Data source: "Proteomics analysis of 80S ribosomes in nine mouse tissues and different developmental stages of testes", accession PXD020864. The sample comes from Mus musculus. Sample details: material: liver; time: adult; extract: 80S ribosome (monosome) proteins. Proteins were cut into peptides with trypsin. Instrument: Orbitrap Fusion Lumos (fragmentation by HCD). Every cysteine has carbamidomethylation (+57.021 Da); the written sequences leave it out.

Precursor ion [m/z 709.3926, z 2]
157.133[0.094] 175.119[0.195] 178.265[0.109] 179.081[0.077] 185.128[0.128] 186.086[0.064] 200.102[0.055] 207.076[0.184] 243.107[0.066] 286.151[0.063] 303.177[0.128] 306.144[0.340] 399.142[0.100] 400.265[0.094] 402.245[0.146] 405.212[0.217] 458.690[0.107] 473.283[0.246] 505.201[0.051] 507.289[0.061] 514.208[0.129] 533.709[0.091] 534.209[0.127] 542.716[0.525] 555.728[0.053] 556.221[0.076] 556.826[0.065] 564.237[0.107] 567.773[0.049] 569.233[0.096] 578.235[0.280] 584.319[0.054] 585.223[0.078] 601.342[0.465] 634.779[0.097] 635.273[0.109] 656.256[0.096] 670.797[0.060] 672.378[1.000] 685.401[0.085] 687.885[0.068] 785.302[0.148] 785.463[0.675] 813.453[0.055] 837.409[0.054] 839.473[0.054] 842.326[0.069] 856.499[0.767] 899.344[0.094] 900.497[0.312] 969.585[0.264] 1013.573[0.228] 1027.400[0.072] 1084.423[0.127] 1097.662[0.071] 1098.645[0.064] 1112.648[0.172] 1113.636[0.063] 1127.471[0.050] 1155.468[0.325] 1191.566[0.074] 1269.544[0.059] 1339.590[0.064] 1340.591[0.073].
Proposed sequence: (carb)-YVVISQGLDKPR (confidence 0.85)
PTMs: carbamylation on the N-terminus
Calculated monoisotopic mass: 1416.7725 Da
Intensity explained: 21%
Bonds covered: 8 of 11
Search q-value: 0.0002
Species: Mus musculus
Measured neutral mass: 1416.771 Da
Stretches of unproven order: G7-D9, K10-P11
Fragment matches:
157.133[0.094][n/a] 175.119[0.195][y1] 178.265[0.109][n/a] 179.081[0.077][a1] 185.128[0.128][n/a] 186.086[0.064][n/a] 200.102[0.055][n/a] 207.076[0.184][b1] 243.107[0.066][n/a] 286.151[0.063][n/a] 303.177[0.128][n/a] 306.144[0.340][b2] 399.142[0.100][n/a] 400.265[0.094][y3] 402.245[0.146][n/a] 405.212[0.217][b3] 458.690[0.107][n/a] 473.283[0.246][n/a] 505.201[0.051][n/a] 507.289[0.061][y9²⁺] 514.208[0.129][n/a] 533.709[0.091][n/a] 534.209[0.127][n/a] 542.716[0.525][n/a] 555.728[0.053][n/a] 556.221[0.076][n/a] 556.826[0.065][y10²⁺] 564.237[0.107][n/a] 567.773[0.049][n/a] 569.233[0.096][n/a] 578.235[0.280][n/a] 584.319[0.054][n/a] 585.223[0.078][n/a] 601.342[0.465][n/a] 634.779[0.097][n/a] 635.273[0.109][n/a] 656.256[0.096][n/a] 670.797[0.060][n/a] 672.378[1.000][n/a] 685.401[0.085][y6] 687.885[0.068][n/a] 785.302[0.148][n/a] 785.463[0.675][n/a] 813.453[0.055][y7] 837.409[0.054][n/a] 839.473[0.054][n/a] 842.326[0.069][n/a] 856.499[0.767][n/a] 899.344[0.094][n/a] 900.497[0.312][y8] 969.585[0.264][n/a] 1013.573[0.228][y9] 1027.400[0.072][n/a] 1084.423[0.127][n/a] 1097.662[0.071][n/a] 1098.645[0.064][n/a] 1112.648[0.172][y10] 1113.636[0.063][n/a] 1127.471[0.050][n/a] 1155.468[0.325][n/a] 1191.566[0.074][n/a] 1269.544[0.059][n/a] 1339.590[0.064][n/a] 1340.591[0.073][n/a].